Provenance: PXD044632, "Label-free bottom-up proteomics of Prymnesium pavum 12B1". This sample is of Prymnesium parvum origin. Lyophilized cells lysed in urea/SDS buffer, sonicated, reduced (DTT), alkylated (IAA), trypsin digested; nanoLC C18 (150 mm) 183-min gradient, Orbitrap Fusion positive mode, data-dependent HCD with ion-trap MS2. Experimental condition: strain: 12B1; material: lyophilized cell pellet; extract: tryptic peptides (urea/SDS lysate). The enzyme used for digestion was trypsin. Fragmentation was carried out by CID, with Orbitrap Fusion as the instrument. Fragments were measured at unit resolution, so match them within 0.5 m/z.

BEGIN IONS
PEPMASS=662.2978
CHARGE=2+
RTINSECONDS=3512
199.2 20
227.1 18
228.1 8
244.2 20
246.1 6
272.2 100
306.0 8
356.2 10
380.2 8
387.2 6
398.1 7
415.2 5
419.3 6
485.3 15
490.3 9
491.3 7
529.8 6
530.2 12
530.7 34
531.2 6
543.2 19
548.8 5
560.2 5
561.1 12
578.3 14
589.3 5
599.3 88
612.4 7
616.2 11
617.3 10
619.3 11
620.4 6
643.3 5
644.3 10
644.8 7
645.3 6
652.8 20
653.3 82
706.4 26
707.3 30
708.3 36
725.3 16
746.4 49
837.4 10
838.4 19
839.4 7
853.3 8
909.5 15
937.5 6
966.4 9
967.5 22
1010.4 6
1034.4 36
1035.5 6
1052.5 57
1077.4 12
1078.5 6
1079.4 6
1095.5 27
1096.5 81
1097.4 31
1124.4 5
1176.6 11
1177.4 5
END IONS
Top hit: QANTYFPDDPR
Estimated confidence: firm, 99%
Next best: n/a
PTMs: none; Chemical formula: C58H82N16O20; Calculated monoisotopic mass: 1322.5891 Da; Explained intensity: 46%; Precursor neutral mass: 1322.581 Da
Peak labels: 272.2 (y2) | 398.1 (b4-NH3) | 415.2 (b4) | 485.3 (y4-NH3) | 560.2 (b5-H2O) | 578.3 (b5) | 589.3 (y10-H2O 2+) | 599.3 (y5) | 653.3 (precursor-H2O 2+) | 707.3 (b6-H2O) | 725.3 (b6) | 746.4 (y6) | 909.5 (y7) | 937.5 (b8) | 1010.4 (y8) | 1034.4 (b9-H2O) | 1052.5 (b9) | 1124.4 (y9)